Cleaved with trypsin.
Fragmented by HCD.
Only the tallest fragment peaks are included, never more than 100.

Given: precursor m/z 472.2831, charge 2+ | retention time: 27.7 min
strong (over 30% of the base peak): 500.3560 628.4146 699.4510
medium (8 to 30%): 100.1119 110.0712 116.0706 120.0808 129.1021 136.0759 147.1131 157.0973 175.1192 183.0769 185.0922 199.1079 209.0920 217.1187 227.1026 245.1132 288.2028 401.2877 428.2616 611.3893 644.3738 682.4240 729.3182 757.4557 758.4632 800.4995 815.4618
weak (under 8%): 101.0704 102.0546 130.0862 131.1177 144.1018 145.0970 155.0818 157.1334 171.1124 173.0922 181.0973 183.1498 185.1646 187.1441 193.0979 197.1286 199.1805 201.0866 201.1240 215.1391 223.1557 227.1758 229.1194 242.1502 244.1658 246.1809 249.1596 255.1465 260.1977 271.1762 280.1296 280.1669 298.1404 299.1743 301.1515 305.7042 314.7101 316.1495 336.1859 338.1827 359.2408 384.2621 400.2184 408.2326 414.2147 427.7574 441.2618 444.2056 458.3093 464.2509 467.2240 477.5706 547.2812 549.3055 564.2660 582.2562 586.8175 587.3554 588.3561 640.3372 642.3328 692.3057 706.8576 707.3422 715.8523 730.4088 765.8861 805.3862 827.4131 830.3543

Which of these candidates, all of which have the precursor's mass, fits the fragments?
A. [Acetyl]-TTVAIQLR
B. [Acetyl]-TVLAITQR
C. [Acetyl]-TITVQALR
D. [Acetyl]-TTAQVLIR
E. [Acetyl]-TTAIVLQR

Pick D, [Acetyl]-TTAQVLIR. b and y ions matched to peaks: 5 for A, 3 for B, 4 for C, 11 for D and 7 for E.

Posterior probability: 0.99
Peaks accounted for:
- y1+, 175.1192
- y2+, 288.2028
- y3+, 401.2877
- y4+, 500.3560
- y5+, 628.4146
- y5++, 314.7101
- y6+, 699.4510
- y7+, 800.4995
- b2+, 245.1132
- b3+, 316.1495
- b4+, 444.2056
- y2-NH3+, 271.1762
- y3-NH3+, 384.2621
- y5-NH3+, 611.3893
- y6-NH3+, 682.4240
- b2-H2O+, 227.1026
- b3-H2O+, 298.1404
- a1+, 116.0706
- a2+, 217.1187
- int TA-CO, 145.0970
- int TA-H2O, 155.0818
- int TA, 173.0922
- int LI-CO, 199.1805
- int LI, 227.1758
- int TAQ, 301.1515
- int TAQV, 400.2184
- immonium Q, 101.0704